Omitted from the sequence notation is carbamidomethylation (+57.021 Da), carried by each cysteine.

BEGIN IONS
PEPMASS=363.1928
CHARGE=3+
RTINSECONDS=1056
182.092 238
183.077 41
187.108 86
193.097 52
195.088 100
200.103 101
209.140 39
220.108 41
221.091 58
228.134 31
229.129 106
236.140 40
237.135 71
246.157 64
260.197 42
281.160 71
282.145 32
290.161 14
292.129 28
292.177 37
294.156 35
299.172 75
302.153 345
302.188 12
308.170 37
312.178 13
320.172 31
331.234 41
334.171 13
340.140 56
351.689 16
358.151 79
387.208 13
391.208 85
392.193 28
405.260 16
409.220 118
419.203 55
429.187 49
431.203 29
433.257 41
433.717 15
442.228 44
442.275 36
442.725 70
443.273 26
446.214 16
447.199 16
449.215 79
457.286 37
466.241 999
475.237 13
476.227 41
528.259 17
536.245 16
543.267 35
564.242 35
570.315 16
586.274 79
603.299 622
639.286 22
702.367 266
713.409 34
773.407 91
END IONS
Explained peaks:
b2	187.108
internal GY-CO	193.097
internal HG	195.088
internal QA	200.103
internal VH-CO	209.140
internal GY	221.091
internal VQ	228.134
y2-NH3	229.129
internal VH	237.135
y2	246.157
internal GYA	292.129
internal VHG	294.156
internal VQA	299.172
y5²⁺	302.153
internal AVH	308.170
y6²⁺	351.689
internal HGY	358.151
y7²⁺	387.208
y3-H2O	391.208
y3-NH3	392.193
y3	409.220
internal HGYA	429.187
y8-NH3²⁺	442.725
y4-NH3	449.215
y4	466.241
y5-NH3	586.274
y5	603.299
y6	702.367
y7	773.407
Peptide: SVQAVHGYAR
Estimated confidence: almost certain
PTMs: none
Formula: C47H74N16O14
Calculated monoisotopic mass: 1086.5570 Da
Matched intensity: 75%
Bond coverage: 7 of 9
Protein: Paraflagellar rod protein (LMXM_07_0310, E9AL41)
Taxon: Leishmania mexicana
Precursor neutral mass: 1086.557 Da
Stretches of unproven order: S1-V2, A9-R10

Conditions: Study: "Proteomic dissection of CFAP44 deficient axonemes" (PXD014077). Sample: Leishmania mexicana MHOM/GT/2001/U1103. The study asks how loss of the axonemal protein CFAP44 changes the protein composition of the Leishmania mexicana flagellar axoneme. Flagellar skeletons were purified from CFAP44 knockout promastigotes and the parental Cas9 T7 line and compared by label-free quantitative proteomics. Sample conditions: strain: MHOM/GT/2001/U1103 Cas9 T7; material: flagellar skeletons (axonemes) of promastigotes; genotype: parental (Cas9 T7); extract: detergent- and salt-insoluble flagellar skeleton fraction. Enzyme: trypsin. Fragmentation by HCD; spectra measured on Q Exactive.